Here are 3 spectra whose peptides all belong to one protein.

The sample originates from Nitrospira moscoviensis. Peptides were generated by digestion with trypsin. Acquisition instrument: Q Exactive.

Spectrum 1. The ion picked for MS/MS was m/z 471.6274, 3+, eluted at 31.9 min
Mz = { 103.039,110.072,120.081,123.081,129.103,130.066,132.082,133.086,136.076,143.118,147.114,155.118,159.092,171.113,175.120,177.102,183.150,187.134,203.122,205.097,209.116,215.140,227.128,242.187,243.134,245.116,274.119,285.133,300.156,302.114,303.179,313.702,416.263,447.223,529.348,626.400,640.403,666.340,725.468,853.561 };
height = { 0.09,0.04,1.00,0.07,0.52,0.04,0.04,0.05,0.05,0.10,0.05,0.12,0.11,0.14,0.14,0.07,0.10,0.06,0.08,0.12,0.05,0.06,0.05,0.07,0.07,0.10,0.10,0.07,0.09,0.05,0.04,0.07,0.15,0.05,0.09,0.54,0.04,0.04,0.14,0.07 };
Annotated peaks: 120.081 is Imm-F; 626.400 is y5; 416.263 is y3; 725.468 is y6; 171.113 is internal GL; 175.120 is y1; 205.097 is b2; 143.118 is internal GL-CO; 300.156 is internal GLE; 529.348 is y4; 243.134 is internal LE; 242.187 is internal LK; 313.702 is y5^2; 177.102 is a2; 853.561 is y7; 215.140 is internal LE-CO; 447.223 is b4; 303.179 is y2
Proposed sequence: FGLELKVPLLQR
Est. probability: 99%
Alternative assignments: none

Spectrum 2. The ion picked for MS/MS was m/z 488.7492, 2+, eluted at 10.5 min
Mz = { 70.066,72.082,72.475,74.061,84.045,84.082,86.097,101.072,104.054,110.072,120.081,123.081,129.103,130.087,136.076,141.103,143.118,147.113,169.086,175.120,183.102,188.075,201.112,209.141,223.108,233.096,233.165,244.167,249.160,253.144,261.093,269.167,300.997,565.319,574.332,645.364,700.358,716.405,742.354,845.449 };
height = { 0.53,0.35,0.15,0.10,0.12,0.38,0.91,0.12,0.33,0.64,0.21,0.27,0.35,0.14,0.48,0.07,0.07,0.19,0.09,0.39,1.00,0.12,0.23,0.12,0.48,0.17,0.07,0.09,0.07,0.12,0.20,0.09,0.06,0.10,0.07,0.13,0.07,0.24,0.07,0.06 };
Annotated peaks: 86.097 is Imm-L/I; 175.120 is y1; 104.054 is Imm-M; 716.405 is y7; 261.093 is b2; 233.096 is a2; 645.364 is y6; 84.045 is Imm-E-H2O; 101.072 is Imm-Q; 574.332 is y5; 845.449 is y8
Proposed sequence: MEAAAQSLR
Est. probability: 99%
Alternative assignments: none

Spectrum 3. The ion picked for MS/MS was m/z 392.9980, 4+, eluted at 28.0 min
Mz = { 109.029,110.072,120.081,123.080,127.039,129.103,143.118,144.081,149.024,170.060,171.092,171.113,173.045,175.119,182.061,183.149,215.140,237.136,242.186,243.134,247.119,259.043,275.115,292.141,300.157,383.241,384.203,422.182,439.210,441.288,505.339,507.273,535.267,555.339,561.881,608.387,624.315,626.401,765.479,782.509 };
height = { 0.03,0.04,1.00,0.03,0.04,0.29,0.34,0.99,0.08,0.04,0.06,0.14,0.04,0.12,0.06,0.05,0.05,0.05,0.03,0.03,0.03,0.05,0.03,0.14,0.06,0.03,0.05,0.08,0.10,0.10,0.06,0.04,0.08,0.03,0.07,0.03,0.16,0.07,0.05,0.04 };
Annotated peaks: 120.081 is Imm-F; 175.119 is y1; 441.288 is y7^2; 561.881 is y9^2; 626.401 is y10^2; 505.339 is y8^2; 300.157 is internal GLE; 765.479 is y6-NH3; 782.509 is y6; 608.387 is internal PLLQR; 555.339 is y4-NH3; 383.241 is y6-NH3^2
Proposed sequence: FGLELKVPLLQRR
Est. probability: 99%
Alternative assignments: none

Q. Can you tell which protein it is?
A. Putative Outer membrane efflux protein (NITMOv2_4293, A0A0K2GI97).

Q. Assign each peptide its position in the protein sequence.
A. FGLELKVPLLQR (354-365), FGLELKVPLLQRR (354-366), MEAAAQSLR (410-418).

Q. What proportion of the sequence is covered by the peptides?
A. Residues covered: 22; residues in the protein: 492; coverage: 4%.